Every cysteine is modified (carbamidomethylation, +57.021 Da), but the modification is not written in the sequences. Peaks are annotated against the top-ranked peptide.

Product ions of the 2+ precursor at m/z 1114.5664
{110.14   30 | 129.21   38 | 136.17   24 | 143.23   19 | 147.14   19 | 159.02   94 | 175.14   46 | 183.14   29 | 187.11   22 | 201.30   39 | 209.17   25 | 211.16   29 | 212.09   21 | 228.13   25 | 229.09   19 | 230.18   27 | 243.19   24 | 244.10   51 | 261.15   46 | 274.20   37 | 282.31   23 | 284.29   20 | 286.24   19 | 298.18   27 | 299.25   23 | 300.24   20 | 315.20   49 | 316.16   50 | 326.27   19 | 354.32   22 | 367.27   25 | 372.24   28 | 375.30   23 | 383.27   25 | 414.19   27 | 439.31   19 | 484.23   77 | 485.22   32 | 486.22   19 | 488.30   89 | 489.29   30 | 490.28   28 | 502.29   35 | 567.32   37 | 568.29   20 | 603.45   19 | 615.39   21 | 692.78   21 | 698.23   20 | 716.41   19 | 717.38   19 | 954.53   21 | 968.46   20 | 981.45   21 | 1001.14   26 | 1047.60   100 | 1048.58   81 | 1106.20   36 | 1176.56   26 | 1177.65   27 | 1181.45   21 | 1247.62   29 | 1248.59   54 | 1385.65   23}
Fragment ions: immonium H 110.14; immonium Y 136.17; immonium W 159.02; y1+ 175.14; b2-H2O+ 211.16; b2+ 229.09; y2+ 274.20; b3-H2O+ 298.18; b3+ 316.16; y3+ 375.30; b4-H2O+ 484.23; b4-H2O+ iso1 485.22; y4+ 488.30; y4+ iso1 489.29; b4+ 502.29; y5+ 603.45; b5+ 615.39; y12++ 692.78; b6+ or y6+ 716.41; b8+ 981.45; y9+ 1047.60; y9+ iso1 1048.58; y10+ 1176.56; b10+ 1181.45; y11+ 1247.62
Proposed sequence: DLSWITQHAEPYAIDITVR
Chance of being right: 99%
PTMs: none
Molecular formula: C101H154N26O31
Share of listed intensity explained: 49%
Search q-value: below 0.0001
Measured neutral mass: 2227.118 Da
Order taken from the database: D1-L2, T6-Q7, P11-I14

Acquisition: Recorded for this sample: organism: Salmonella enterica serovar Typhimurium; material: cells; medium: M9CA medium with glucose. The peptides result from digestion with trypsin. Spectra were acquired on Orbitrap Fusion Lumos. The fragment scans are low resolution (about ±0.5 m/z).